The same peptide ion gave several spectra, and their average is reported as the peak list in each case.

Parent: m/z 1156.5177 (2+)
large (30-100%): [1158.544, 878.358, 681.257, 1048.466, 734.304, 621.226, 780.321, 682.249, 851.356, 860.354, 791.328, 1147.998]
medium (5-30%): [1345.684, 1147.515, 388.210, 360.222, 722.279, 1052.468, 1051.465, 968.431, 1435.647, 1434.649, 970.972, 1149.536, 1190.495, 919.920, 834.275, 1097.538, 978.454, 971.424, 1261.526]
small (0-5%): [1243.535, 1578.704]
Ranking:
1. DTPC[Carbamidomethyl]FLGSPQSASLAVDC[Carbamidomethyl]GSSR | secure
Molecular formula: C94H150N28O36S2 | Cleavages seen: 11 of 21 | Residues the ladder does not order: D1-T2, P3-C4, P9-S11, S13-L14, D17-R22
Peaks accounted for: 621.226: b5, 681.257: y6, 682.249: y6 isotope, 734.304: b6, 780.321: y7, 791.328: b7, 851.356: y8, 860.354: b8-H2O, 878.358: b8, 919.920: y18 2+, 1048.466: y20 2+, 1051.465: y10, 1052.468: y10 isotope, 1147.515: parent-H2O 2+, 1147.998: parent-NH3 2+, 1190.495: b11, 1243.535: b12-H2O, 1261.526: b12, 1434.649: y14, 1435.647: y14 isotope, 1578.704: y16

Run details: Material from Zea mays was analysed. Fragmentation was done with CID.